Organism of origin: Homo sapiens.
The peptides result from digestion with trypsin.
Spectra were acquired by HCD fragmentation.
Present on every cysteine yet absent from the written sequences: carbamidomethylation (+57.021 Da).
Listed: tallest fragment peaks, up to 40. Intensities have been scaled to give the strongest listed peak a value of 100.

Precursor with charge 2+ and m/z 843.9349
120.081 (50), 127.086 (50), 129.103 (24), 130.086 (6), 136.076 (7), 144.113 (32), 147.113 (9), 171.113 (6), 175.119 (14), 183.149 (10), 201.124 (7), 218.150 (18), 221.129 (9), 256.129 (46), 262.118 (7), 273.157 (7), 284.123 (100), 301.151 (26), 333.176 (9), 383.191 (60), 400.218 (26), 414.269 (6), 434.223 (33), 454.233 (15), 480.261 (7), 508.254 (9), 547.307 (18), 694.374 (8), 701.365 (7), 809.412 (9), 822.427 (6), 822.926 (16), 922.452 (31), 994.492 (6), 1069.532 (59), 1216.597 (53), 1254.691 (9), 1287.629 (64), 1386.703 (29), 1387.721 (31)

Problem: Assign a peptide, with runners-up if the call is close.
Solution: [Carbamyl]-KEVAFFNNFLTDAK
Assignment confidence: 90%

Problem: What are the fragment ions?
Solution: {"284.12": "b2-17", "1287.63": "y11", "383.19": "b3-17", "1069.53": "y9", "1216.60": "y10", "120.08": "Imm-F", "434.22": "y4", "144.11": "a1", "922.45": "y8", "1386.70": "y12", "301.15": "b2", "400.22": "b3", "129.10": "y1-18", "218.15": "y2", "547.31": "y5", "454.23": "b4-17", "147.11": "y1", "333.18": "y3", "694.37": "y6", "273.16": "a2", "262.12": "FN internal", "201.12": "y2-17", "130.09": "y1-17", "171.11": "VA internal"}

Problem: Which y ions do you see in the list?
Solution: y1, y2, y3, y4, y5, y6, y8, y9, y10, y11 and y12.

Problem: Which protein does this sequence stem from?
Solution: Serrate RNA effector molecule homolog (SRRT, Q9BXP5), residues 745 to 758.

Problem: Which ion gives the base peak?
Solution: m/z 284.123 is assigned as b2-17, that is, the first 2 residues (KE), charge 1+ after loss of ammonia.

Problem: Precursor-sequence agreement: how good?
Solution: Calculated m/z: 843.9279; error: +8.3 ppm.